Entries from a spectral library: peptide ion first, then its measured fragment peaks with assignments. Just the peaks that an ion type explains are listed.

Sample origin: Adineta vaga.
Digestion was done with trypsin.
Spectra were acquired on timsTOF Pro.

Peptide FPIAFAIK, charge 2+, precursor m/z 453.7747
217.1344: 2.1 [a2];
242.1874: 1.3 [y2-H2O];
260.1960: 7.7 [y2];
282.1820: 4.0 [PIA internal];
290.1506: 27.6 [AFA internal];
331.2311: 5.8 [y3];
332.1997: 8.7 [IAF internal];
358.2108: 4.9 [b3];
401.2536: 4.8 [a4];
403.2329: 10.0 [IAFA internal];
429.2499: 14.5 [b4];
478.3043: 17.8 [y4];
500.2867: 21.4 [PIAFA internal];
548.3262: 3.3 [a5];
549.3404: 100.0 [y5];
576.3099: 3.5 [b5];
613.3684: 6.2 [PIAFAI internal];
619.3632: 3.6 [a6];
647.3567: 9.6 [b6];
662.4257: 80.7 [y6];
759.4796: 84.7 [y7]
Reliability: 99%

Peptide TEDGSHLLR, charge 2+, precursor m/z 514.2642
269.6761: 2.4 [y4^2];
288.2024: 3.7 [y2];
305.1201: 1.6 [b6-H2O^2];
341.7046: 1.4 [y6^2];
397.1470: 4.8 [DGSH internal];
401.2888: 19.3 [y3];
463.7408: 2.6 [y8^2];
505.2565: 1.8 [parent-H2O^2];
521.3202: 1.6 [y4-NH3];
538.3464: 21.3 [y4];
609.2252: 4.3 [b6-H2O];
625.3797: 11.1 [y5];
627.2376: 2.4 [b6];
682.4006: 43.0 [y6];
722.3074: 3.7 [b7-H2O];
740.3223: 4.2 [b7];
779.4248: 5.6 [y7-H2O];
797.4266: 100.0 [y7];
835.3925: 1.7 [b8-H2O];
908.4594: 9.2 [y8-H2O];
909.4389: 2.6 [y8-NH3]
Reliability: 99%